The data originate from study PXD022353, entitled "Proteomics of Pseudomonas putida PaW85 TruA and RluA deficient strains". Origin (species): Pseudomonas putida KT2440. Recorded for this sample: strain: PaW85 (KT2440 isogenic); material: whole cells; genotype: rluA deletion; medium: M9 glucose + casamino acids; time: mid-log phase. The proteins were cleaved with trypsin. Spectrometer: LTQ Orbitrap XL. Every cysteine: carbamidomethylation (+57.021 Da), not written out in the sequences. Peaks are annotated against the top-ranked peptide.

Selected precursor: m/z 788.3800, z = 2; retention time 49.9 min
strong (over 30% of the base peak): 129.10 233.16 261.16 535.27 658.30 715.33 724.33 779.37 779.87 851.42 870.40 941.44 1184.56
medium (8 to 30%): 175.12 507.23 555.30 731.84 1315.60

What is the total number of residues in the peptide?
It has 13 residues.

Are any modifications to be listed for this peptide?
Modifications to report: none.

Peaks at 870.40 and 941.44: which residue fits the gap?
The spacing of 71.04 matches alanine (A), whose residue mass is 71.04.

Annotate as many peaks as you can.
y4: 555.30
y7: 870.40
y8: 941.44
y9++: 535.27
y10: 1184.56
y11: 1315.60
y11++: 658.30
y12++: 731.84
b2: 261.16
b4: 507.23
b12++: 715.33
y1-H2O: 129.10
y6-NH3: 724.33
a2: 233.16
parent-H2O++: 779.37
parent-NH3++: 779.87

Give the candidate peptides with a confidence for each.
1. LFMDKAEADRHDK - 0.99

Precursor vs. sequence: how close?
Since the calculated m/z is 788.3828, the error works out to -3.6 ppm.

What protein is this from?
YebG family protein (PP_4616, Q88E52), residues 16 to 28.